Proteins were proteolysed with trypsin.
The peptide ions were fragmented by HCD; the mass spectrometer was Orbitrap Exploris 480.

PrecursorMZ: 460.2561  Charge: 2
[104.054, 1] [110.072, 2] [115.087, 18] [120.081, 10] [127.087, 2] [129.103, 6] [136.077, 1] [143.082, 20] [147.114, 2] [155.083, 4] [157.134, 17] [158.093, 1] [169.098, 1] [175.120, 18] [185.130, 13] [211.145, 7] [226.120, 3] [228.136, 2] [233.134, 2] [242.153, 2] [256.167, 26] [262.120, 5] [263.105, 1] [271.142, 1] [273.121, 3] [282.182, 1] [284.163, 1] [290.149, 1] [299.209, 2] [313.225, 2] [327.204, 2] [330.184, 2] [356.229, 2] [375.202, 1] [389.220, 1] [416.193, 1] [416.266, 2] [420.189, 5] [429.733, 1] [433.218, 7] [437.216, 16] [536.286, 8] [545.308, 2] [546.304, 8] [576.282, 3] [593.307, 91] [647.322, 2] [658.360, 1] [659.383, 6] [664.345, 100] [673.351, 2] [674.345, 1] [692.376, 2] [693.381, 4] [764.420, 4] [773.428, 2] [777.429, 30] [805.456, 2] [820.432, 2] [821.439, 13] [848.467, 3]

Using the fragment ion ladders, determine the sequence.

The precursor at m/z 460.2561 with charge 2+ has a neutral mass of 918.498 Da.

y ladder from the C-terminus, baseline water + proton = 19.018:
y1 175.120: +156.102 = R
y2 290.149: +115.029 = D
y3 437.216: +147.067 = F
y4 536.286: +99.070 = V
y5 593.307: +57.021 = G
y6 664.345: +71.038 = A
y7 777.429: +113.084 = L/I
y8 848.467: +71.038 = A
Difference between MH+ and the last y ion: 71.04 = A

The b ions, taken from the N-terminus, build up from a proton (1.007):
b2 143.082: +142.075 = a mass that would fit A + A
b3 256.167: +113.085 = L/I
b4 327.204: +71.037 = A

The peptide that matches is AALAGVFDR, with a calculated mass of 918.492 Da. The steps do not tell L from I, so the letters chosen there are not shown by the ladders.

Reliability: almost certain
Ions assigned: 175.120: y1+, 290.149: y2+, 437.216: y3+, 536.286: y4+, 593.307: y5+, 664.345: y6+, 777.429: y7+, 389.220: y7++, 848.467: y8+, 143.082: b2+, 256.167: b3+, 327.204: b4+, 158.093: y1-NH3+, 273.121: y2-NH3+, 420.189: y3-NH3+, 576.282: y5-NH3+, 647.322: y6-NH3+, 115.087: a2+, 299.209: a4+, 157.134: AL-CO internal, 185.130: AL internal, 228.136: AGV internal, 242.153: LAG internal, 263.105: FD internal, 375.202: AGVF internal, 120.081: imm. F